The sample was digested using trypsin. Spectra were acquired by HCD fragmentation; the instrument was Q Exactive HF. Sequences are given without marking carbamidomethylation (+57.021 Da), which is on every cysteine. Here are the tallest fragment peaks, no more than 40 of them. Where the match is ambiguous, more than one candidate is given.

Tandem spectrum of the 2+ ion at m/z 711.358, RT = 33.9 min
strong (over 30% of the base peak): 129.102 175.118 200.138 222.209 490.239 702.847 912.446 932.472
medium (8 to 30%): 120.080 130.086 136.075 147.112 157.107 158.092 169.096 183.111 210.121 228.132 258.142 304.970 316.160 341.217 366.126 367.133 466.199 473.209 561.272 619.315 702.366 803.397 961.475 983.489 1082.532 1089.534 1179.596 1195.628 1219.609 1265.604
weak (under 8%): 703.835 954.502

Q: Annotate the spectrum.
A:
  175.118 y1 +R
  619.315 y6
  932.472 y9 +AIE
  1265.604 y12 +AFD
  490.239 b4
  561.272 b5 +A
  803.397 b7 +IE
  961.475 b9 +SA
  1089.534 b10 +Q
  157.107 y1-18
  158.092 y1-17
  316.160 y3-17
  473.209 b4-17
  702.366 prec-18^2
  702.847 prec-17^2
  120.080 imm(F)

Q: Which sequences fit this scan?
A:
  RAFDAIESAQSAR, 0.99

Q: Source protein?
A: Intermembrane lipid transfer protein VPS13C (Vps13c, Q8BX70), residues 3716 to 3728.